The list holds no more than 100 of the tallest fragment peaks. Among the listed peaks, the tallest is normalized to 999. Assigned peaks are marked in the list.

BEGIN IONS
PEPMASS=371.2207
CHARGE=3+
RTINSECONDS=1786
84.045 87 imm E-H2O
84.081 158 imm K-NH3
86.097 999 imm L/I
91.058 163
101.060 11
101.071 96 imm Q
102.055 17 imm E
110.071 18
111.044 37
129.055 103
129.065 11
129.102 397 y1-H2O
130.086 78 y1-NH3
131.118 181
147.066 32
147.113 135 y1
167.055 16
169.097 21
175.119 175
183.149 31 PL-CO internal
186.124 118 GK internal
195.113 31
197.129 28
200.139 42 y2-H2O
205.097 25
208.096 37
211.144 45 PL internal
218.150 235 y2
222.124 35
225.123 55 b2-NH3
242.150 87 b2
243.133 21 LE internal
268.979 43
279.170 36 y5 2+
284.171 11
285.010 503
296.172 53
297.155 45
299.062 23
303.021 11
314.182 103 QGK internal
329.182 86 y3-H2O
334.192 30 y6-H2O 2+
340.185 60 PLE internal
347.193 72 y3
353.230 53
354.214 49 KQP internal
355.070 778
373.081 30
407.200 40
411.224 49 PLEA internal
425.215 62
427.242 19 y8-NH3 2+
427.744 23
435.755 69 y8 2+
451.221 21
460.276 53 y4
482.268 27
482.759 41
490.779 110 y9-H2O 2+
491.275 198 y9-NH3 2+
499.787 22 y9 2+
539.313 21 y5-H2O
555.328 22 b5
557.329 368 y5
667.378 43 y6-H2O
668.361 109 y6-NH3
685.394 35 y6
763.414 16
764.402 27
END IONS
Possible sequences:
#1 LQGKQPLEAK: very high, 99%
Monoisotopic mass: 1110.6397 Da; Cleavages seen: 8 of 9; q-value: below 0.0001; Protein match: Acyl-homoserine lactone acylase PvdQ (pvdQ, Q9I194); Order taken from the database: G3-K4

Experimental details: The origin of the sample is Pseudomonas aeruginosa PAO1. Experimental condition: strain: PAO1; material: cell lysate; medium: iron-starvation medium. Digest: trypsin. Acquisition instrument: Q Exactive.